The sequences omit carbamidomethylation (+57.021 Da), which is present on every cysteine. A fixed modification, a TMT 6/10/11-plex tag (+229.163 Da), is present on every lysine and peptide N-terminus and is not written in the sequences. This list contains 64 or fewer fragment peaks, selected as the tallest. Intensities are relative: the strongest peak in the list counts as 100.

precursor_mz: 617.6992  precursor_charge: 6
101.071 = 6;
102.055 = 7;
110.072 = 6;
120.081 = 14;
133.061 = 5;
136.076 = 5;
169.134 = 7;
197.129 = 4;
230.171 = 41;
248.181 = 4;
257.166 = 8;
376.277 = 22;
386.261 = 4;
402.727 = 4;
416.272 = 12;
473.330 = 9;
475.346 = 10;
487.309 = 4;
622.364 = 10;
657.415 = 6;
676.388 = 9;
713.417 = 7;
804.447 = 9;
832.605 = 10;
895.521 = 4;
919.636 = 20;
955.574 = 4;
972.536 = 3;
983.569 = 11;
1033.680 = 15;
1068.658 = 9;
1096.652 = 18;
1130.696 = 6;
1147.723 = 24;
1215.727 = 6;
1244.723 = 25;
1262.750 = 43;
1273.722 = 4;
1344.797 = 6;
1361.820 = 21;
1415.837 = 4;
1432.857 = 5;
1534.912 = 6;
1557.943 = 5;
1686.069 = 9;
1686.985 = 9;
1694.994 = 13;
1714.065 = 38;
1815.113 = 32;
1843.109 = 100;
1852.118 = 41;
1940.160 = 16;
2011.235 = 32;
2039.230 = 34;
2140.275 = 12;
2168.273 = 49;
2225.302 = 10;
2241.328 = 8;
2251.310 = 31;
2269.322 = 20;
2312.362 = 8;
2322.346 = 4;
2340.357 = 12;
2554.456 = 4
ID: ILRPGGCLFLKEPVETAVDNNSKVK
Certainty: 99%
Mods: only the fixed ones
Calculated mass: 3700.1521 Da
Precursor error: -0.2 ppm
Intensity explained: 77%
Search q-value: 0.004
Protein: Anamorsin (CIAPIN1, Q6FI81)
Organism: Homo sapiens
Precursor neutral mass: 3700.152 Da
Order not shown by the fragments: I1-C7, L10-K11
Peak assignments: immonium E 102.055, immonium F 120.081, internal PV-CO 169.134, internal PV 197.129, whole tag 230.171, y1 376.277, y2 475.346, internal KE 487.309, b9²⁺ 622.364, y3 832.605, y4 919.636, a7 955.574, b7 983.569, y5 1033.680, a8 1068.658, b8 1096.652, y6-NH3 1130.696, y6 1147.723, y7 1262.750, y8-NH3 1344.797, y8 1361.820, y9-NH3 1415.837, y9 1432.857, a11 1686.069, b11 1714.065, a12 1815.113, b12 1843.109, b13 1940.160, a14 2011.235, b14 2039.230, a15 2140.275, b15 2168.273, a16 2241.328, b16-H2O 2251.310, b16 2269.322, a17 2312.362, b17-H2O 2322.346, b17 2340.357, b19 2554.456

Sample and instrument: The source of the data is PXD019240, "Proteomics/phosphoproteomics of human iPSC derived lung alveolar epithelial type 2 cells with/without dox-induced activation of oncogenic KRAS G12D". organism=Homo sapiens. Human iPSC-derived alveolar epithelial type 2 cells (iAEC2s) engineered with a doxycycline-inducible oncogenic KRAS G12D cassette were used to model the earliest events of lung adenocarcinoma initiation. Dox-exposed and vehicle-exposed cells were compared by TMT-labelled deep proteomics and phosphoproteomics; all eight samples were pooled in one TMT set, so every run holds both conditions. The sample: strain: iPSC line with NKX2-1 GFP and SFTPC tdTomato reporters; material: iPSC-derived alveolar epithelial type 2 cells; genotype: doxycycline-inducible KRAS G12D in AAVS1; extract: whole proteome; tmt mix: doxycycline vs vehicle. Peptides were produced with trypsin as the protease. Data acquired on Q Exactive HF-X. Fragment m/z values are singly charged equivalents where a charge could be assigned, and as recorded otherwise.